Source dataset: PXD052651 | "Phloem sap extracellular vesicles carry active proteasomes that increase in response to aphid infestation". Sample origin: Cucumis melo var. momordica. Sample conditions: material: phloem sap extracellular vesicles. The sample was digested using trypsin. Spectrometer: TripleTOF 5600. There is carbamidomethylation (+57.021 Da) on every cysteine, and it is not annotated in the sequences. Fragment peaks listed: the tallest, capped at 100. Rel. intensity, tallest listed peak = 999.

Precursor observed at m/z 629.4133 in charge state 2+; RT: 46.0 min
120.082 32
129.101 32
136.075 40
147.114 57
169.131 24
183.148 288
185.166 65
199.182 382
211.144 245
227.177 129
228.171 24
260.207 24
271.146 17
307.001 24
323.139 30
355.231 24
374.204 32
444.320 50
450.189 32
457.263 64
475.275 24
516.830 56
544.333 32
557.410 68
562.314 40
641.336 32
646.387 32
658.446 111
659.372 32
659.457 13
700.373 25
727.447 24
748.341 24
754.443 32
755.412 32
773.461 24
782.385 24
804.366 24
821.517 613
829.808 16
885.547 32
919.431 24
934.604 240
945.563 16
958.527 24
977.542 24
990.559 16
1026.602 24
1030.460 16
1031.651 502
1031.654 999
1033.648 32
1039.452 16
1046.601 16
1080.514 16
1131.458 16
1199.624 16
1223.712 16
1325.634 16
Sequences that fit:
* LLPLYTIALIK (0.99)
Modifications: none; Molecular formula: C63H108N12O14; Theoretical neutral mass: 1256.8108 Da; Precursor mass error: +1.0 ppm; Intensity explained: 56%; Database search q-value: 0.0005; From protein: Protein transport protein Sec24-like (E6C27_scaffold134G00400, A0A5A7SMU3); Location: 877-887; Organism: Cucumis melo
Peaks accounted for:
| m/z | ion |
|---|---|
| 129.101 | y1-H2O |
| 136.075 | imm(Y) |
| 147.114 | y1 |
| 183.148 | LP-CO internal |
| 199.182 | a2 |
| 211.144 | LP internal |
| 227.177 | b2 |
| 444.320 | y4 |
| 557.410 | y5 |
| 658.446 | y6 |
| 821.517 | y7 |
| 885.547 | b8 |
| 934.604 | y8 |
| 1031.651 | y9 |